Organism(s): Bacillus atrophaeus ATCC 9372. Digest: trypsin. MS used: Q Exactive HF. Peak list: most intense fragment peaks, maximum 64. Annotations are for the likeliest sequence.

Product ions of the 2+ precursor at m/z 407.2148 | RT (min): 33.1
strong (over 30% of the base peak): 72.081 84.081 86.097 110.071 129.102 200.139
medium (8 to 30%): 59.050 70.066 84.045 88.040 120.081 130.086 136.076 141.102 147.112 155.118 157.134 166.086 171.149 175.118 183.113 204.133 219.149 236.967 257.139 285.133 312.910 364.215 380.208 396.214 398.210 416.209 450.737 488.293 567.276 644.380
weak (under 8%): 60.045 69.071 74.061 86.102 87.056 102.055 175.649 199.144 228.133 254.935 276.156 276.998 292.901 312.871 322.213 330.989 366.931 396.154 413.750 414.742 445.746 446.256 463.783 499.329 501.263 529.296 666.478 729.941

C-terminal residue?
Residue: lysine (K).

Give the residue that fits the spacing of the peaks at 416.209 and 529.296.
Spacing 113.087 -> leucine or isoleucine (L/I), residue mass 113.084.

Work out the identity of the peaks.
y1 147.11
y2 204.13
y4 416.21
y5 529.30
b2 285.13
y1-H2O 129.10
y1-NH3 130.09
b3-H2O 380.21
a2 257.14
parent-H2O²⁺ 398.21
Imm-P 70.07
Imm-K-NH3 84.08
Imm-L/I 86.10
Imm-D 88.04
Imm-H 110.07
Imm-F 120.08

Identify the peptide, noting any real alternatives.
#1 HFLPDGK (90%)